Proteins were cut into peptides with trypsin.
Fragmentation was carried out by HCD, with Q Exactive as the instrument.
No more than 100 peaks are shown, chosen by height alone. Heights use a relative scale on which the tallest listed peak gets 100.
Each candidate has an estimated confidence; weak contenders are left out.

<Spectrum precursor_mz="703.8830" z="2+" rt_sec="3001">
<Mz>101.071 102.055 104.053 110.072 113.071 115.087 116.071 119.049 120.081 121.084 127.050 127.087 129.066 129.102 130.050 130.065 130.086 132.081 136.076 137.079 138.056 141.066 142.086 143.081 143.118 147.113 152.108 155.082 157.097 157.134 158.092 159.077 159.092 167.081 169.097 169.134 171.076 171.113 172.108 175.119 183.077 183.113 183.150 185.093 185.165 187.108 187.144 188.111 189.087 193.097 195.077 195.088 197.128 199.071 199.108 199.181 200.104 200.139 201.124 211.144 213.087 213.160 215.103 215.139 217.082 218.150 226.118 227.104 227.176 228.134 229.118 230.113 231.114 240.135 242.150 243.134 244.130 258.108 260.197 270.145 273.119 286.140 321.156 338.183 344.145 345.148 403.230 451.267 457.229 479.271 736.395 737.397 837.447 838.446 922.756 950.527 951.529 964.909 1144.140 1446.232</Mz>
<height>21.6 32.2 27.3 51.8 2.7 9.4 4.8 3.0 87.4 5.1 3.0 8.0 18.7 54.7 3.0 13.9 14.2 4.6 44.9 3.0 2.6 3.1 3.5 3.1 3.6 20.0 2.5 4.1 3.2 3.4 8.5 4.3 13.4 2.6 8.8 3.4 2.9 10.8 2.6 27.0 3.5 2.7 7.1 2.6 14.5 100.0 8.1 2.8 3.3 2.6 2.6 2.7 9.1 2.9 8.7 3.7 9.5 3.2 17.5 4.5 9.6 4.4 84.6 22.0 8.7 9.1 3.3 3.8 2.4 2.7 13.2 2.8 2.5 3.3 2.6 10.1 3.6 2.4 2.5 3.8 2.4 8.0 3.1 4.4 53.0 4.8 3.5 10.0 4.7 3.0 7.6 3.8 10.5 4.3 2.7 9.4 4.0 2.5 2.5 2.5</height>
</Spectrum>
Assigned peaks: imm(E) = 102.055 | imm(Y) = 136.076 | imm(Y) isotope = 137.079 | y1-NH3 = 158.092 | y1 = 175.119 | a2 = 187.108 | a2 isotope = 188.111 | b2 = 215.103 | GLD internal = 286.140 | y2-NH3 = 321.156 | y2 = 338.183 | b3 = 344.145 | b3 isotope = 345.148 | y3 = 451.267 | b4 = 457.229 | y6 = 736.395 | y6 isotope = 737.397 | y7 = 837.447 | y7 isotope = 838.446 | y8 = 950.527 | y8 isotope = 951.529
Best match: DVEILTGLDLYR
Match confidence: secure, 99%
Alternatives: nothing close
Molecular formula: C63H103N15O21
Explained intensity: 39%
Cleavages seen: 8 of 11
Precursor neutral mass: 1405.751 Da